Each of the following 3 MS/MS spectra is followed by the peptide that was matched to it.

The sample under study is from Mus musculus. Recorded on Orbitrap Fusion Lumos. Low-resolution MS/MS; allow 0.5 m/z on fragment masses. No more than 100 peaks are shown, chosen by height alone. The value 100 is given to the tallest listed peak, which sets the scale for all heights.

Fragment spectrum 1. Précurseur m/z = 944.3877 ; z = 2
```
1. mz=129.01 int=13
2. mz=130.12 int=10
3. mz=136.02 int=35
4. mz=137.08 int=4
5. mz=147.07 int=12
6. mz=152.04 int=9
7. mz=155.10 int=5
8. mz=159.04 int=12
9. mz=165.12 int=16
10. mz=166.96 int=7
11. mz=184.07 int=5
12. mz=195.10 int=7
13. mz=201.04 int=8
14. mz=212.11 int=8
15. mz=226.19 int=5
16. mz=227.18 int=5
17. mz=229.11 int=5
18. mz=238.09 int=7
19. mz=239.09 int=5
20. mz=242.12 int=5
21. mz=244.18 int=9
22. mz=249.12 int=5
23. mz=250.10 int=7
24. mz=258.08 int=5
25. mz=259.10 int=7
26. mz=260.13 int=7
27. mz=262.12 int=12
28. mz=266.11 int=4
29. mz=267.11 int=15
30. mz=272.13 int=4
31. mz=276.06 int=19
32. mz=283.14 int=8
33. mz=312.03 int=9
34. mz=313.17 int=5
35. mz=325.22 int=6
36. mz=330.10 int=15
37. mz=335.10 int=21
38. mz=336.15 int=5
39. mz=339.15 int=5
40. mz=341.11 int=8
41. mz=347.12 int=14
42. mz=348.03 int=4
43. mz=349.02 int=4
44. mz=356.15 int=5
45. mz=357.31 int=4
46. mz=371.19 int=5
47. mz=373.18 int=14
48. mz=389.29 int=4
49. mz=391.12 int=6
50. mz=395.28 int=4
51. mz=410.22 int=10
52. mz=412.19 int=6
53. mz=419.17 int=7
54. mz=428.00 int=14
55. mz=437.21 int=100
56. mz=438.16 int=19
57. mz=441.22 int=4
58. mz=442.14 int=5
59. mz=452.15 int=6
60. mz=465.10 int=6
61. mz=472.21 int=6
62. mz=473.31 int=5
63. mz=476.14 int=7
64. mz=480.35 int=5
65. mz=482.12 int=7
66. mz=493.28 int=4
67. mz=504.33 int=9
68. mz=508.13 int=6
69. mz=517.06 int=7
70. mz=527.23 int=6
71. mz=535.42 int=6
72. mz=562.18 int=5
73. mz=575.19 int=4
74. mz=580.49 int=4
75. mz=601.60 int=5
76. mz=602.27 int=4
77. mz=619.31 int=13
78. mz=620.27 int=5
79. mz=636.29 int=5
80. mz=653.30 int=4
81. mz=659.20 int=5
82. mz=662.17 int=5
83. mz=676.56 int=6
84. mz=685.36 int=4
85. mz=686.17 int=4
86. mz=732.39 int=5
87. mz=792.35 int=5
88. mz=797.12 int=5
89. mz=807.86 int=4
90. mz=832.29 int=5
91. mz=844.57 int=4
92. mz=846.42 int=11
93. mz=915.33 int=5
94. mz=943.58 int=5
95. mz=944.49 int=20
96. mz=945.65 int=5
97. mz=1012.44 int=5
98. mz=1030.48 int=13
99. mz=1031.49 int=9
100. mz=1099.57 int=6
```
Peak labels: 147.07 y_1+; 262.12 y_2+; 391.12 y_3+; 504.33 y_4+; 619.31 y_5+; 832.29 y_7+; 1030.48 y_9+; 276.06 b_2+; 347.12 b_3+; 476.14 b_4+; 129.01 y_1-H2O+; 244.18 y_2-H2O+; 373.18 y_3-H2O+; 602.27 y_5-NH3+; 1012.44 y_9-H2O+; 1099.57 y_10-H3PO4+; 258.08 b_2-H2O+; 259.10 b_2-NH3+; 330.10 b_3-NH3+; 620.27 y_5+ iso1; 1031.49 y_9+ iso1
Proposed peptides:
1) M(ox)QAESQS(ph)PTNVDLEDK: 90%
Precursor mass error: +0.2 ppm
Precursor neutral mass: 1886.761 Da

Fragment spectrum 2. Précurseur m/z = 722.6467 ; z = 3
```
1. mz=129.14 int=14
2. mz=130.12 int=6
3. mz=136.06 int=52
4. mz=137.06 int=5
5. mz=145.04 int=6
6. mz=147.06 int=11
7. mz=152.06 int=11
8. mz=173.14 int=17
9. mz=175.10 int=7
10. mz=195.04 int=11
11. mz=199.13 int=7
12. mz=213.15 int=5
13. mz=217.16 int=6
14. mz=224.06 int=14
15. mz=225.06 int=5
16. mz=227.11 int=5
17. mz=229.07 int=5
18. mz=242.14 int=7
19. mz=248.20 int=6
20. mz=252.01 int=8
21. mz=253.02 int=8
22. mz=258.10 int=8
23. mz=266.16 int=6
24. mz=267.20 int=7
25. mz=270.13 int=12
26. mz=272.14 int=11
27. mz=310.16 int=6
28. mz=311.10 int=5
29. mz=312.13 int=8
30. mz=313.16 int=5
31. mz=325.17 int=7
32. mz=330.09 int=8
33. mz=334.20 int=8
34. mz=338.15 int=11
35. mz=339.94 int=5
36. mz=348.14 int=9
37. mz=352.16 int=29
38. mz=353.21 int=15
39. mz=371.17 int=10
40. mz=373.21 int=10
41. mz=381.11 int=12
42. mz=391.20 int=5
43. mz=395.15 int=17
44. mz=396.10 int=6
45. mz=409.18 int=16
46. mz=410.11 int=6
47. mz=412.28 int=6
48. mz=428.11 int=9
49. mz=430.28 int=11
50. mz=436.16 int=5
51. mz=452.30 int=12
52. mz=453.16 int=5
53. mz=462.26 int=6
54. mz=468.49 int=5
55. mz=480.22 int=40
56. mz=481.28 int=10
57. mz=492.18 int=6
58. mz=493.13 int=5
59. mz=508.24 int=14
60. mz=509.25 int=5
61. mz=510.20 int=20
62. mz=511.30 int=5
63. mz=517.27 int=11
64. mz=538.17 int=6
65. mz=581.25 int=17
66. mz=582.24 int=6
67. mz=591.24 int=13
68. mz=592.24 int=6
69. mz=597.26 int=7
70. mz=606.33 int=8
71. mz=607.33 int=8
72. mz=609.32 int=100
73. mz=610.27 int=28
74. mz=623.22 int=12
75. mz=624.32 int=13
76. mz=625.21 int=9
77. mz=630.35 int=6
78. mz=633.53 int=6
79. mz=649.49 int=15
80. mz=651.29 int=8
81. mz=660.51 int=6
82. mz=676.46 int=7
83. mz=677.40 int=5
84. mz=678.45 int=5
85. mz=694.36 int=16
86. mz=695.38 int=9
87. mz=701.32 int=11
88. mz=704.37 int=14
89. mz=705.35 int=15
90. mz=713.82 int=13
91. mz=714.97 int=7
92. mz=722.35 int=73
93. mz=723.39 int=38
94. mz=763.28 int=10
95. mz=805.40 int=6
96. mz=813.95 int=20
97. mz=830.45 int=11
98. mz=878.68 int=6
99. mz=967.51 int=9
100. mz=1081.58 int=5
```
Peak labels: 147.06 y_1+; 373.21 y_3+; 430.28 y_4+; 517.27 y_5+; 630.35 y_6+; 701.32 y_7+; 830.45 y_8+; 967.51 y_9+; 1081.58 y_10+; 649.49 y_12++; 713.82 y_13++; 763.28 y_14++; 813.95 y_15++; 173.14 b_2+; 339.94 b_3+; 129.14 y_1-H2O+; 258.10 y_2-H2O+; 412.28 y_4-H2O+; 242.14 b_3-H3PO4+; 623.22 b_6-H2O+; 591.24 b_11-H2O++; 145.04 a_2+; 312.13 a_3+
Proposed peptides:
1) ATS(ph)AETVESENHEALSGPEK: 85%
2) AT(ph)SAETVESENHEALSGPEK: 15%
Too few site-determining ions to place the modification firmly.
Precursor mass error: +1.0 ppm
Precursor neutral mass: 2164.918 Da

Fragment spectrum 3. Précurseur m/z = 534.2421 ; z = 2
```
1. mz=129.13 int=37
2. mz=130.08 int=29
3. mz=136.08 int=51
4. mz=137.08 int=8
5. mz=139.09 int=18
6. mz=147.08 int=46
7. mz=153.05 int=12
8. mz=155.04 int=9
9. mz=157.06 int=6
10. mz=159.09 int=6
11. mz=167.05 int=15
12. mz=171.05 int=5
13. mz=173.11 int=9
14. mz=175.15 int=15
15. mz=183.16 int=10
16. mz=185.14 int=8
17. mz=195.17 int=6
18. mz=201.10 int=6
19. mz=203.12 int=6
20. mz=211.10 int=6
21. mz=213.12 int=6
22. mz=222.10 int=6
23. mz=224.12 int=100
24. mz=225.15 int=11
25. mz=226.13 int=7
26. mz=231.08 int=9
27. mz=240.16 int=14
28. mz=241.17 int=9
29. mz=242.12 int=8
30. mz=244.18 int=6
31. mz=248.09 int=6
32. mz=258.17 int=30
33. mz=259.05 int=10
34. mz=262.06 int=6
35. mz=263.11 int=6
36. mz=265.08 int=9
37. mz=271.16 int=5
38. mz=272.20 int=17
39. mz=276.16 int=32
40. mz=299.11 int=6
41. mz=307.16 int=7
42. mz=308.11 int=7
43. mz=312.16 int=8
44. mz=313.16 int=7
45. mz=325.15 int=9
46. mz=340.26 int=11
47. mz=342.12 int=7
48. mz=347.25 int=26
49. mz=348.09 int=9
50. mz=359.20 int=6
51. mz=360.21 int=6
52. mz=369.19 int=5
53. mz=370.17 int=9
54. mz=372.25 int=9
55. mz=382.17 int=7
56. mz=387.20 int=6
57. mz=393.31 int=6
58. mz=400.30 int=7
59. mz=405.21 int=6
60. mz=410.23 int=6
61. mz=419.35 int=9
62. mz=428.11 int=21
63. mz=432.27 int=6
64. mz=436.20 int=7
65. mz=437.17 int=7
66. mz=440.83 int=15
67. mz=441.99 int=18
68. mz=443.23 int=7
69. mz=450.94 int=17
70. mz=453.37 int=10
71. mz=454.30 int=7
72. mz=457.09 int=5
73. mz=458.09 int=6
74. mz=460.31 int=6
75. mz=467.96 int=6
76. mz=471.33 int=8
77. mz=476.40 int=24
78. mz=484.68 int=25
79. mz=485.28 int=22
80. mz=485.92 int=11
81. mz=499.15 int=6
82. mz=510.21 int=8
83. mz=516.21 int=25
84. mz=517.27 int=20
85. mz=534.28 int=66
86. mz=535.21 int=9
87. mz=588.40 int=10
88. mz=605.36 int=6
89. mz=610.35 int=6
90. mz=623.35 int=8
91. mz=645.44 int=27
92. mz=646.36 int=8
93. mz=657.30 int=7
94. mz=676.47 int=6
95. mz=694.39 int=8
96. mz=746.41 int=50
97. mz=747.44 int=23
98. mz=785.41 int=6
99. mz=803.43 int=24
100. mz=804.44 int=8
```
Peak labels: 147.08 y_1+; 276.16 y_2+; 347.25 y_3+; 460.31 y_4+; 517.27 y_5+; 588.40 y_6+; 645.44 y_7+; 746.41 y_8+; 803.43 y_9+; 450.94 y_10++; 265.08 b_2+; 129.13 y_1-H2O+; 258.17 y_2-H2O+; 785.41 y_9-H2O+; 167.05 b_2-H3PO4+; 224.12 b_3-H3PO4+; 325.15 b_4-H3PO4+; 405.21 b_4-H2O+; 382.17 b_5-H3PO4+; 510.21 b_7-H3PO4+; 623.35 b_8-H3PO4+; 694.39 b_9-H3PO4+; 485.28 precursor-H3PO4++; 646.36 y_7+ iso1; 747.44 y_8+ iso1; 804.44 y_9+ iso1
Proposed peptides:
1) S(ph)PGTGAGLAEK: 99%
Precursor mass error: +0.0 ppm
Precursor neutral mass: 1066.470 Da